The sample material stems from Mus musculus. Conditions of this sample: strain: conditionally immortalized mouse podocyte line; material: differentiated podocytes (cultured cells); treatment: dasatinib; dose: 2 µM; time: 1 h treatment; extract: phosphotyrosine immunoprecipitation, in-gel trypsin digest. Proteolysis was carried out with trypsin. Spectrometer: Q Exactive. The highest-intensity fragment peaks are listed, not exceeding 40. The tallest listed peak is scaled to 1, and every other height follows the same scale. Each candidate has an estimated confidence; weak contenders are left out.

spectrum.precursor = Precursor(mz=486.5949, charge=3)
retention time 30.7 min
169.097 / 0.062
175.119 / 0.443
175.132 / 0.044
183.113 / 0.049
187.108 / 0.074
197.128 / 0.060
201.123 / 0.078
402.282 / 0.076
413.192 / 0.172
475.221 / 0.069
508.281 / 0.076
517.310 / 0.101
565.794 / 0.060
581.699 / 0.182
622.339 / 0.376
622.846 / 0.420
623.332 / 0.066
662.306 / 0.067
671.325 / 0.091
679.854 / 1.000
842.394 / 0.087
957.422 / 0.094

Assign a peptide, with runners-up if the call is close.
VDLDRLNDDVKR, very strong

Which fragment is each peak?
175.12,y1
187.11,a2
402.28,y3
508.28,y8^2+
517.31,y4
565.79,y9^2+
622.34,y10^2+
622.85,y10^2+ iso1
679.85,y11^2+

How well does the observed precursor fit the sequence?
Computed m/z 486.5951, giving -0.4 ppm error.